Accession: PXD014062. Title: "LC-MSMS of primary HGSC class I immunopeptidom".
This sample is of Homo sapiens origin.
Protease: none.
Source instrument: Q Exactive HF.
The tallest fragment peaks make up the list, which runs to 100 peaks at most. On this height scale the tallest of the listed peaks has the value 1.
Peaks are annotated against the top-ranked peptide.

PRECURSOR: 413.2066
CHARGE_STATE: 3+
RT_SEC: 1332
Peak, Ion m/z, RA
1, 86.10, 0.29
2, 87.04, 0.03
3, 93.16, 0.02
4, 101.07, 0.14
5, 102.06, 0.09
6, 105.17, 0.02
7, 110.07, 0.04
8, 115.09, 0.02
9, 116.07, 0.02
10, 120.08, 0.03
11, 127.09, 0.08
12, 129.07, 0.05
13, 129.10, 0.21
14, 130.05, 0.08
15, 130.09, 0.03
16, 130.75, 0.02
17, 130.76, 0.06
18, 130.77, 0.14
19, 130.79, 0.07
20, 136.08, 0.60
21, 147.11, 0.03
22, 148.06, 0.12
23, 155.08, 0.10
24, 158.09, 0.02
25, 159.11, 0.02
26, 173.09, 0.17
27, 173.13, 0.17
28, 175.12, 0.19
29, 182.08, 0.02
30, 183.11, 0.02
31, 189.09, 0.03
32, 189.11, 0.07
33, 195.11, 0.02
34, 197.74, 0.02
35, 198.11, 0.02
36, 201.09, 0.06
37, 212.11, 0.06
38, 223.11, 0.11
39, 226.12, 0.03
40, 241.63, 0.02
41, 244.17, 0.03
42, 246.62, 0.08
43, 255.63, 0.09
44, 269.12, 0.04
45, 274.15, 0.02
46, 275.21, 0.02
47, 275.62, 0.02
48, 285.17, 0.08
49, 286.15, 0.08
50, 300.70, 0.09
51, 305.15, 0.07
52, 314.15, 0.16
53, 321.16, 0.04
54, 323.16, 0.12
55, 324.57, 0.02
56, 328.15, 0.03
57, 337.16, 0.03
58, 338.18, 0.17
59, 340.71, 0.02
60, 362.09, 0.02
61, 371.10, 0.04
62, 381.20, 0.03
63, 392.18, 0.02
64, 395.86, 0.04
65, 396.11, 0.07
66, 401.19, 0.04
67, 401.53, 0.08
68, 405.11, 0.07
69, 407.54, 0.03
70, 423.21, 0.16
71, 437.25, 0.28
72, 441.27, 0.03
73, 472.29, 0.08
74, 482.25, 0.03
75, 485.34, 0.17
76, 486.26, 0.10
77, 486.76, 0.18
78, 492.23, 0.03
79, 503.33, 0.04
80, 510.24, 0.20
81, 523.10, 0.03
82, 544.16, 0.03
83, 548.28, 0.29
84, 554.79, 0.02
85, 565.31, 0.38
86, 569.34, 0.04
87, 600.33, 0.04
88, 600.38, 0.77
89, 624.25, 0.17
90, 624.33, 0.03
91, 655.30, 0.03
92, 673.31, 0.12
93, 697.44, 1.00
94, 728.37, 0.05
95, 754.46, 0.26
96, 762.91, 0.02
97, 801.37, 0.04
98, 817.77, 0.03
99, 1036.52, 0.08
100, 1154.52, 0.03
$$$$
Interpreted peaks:
  175.12 y1 +R
  338.18 y2 +Y
  437.25 y3 +V
  565.31 y4 +Q
  728.37 y5 +Y
  554.79 y8++ +RHS
  286.15 b2 +ER
  423.21 b3 +H
  212.11 b3++
  510.24 b4 +S
  255.63 b4++
  673.31 b5 +Y
  337.16 b5++
  801.37 b6 +Q
  401.19 b6++
  158.09 y1-NH3
  321.16 y2-NH3
  548.28 y4-NH3
  269.12 b2-NH3
  492.23 b4-H2O
  246.62 b4-H2O++
  655.30 b5-H2O
  328.15 b5-H2O++
  392.18 b6-H2O++
  102.06 a1
  482.25 a4
  101.07 imm(Q)
  110.07 imm(H)
  136.08 imm(Y)
Matches:
#1 ERHSYQVYR (confident, 99%)
Modifications: none
Error: -1.6 ppm
Explained intensity: 35%
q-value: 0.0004
Neutral mass: 1236.598 Da